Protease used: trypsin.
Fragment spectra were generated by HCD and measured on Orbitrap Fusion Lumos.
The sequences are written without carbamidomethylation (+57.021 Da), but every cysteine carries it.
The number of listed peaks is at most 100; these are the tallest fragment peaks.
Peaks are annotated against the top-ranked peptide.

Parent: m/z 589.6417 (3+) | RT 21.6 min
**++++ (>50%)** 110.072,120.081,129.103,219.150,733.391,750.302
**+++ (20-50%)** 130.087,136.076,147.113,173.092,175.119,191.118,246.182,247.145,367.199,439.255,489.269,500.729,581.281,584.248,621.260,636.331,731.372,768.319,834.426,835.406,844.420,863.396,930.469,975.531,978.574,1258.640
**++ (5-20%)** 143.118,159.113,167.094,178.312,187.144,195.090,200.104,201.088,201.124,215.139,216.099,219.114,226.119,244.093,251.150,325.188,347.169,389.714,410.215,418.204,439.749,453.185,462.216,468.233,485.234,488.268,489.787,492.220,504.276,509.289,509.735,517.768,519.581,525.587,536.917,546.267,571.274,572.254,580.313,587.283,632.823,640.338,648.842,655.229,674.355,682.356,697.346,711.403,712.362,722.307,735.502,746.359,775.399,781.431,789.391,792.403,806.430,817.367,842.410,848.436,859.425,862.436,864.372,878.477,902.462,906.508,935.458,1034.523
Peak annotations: 110.072 is H immonium; 120.081 is F immonium; 129.103 is y1-H2O; 130.087 is y1-NH3; 147.113 is y1; 159.113 is a2; 226.119 is b3-H2O; 246.182 is y2; 367.199 is y6^2; 410.215 is internal SGHK; 488.268 is y8^2; 489.269 is y4; 509.289 is b5; 517.768 is b10^2; 587.283 is internal PFDQV; 636.331 is y5; 697.346 is b13^2; 733.391 is y6; 792.403 is b8; 834.426 is y15^2; 844.420 is y7-H2O; 862.436 is y7; 975.531 is y8; 1034.523 is b10; 1258.640 is y11
Candidate sequences:
1. VSGHKPEGIEPFDQVK (prob. 0.99)
Mods: none
Molecular formula: C79H123N21O25
Precursor mass error: +1.9 ppm
Matched intensity: 36%
Neutral mass: 1765.903 Da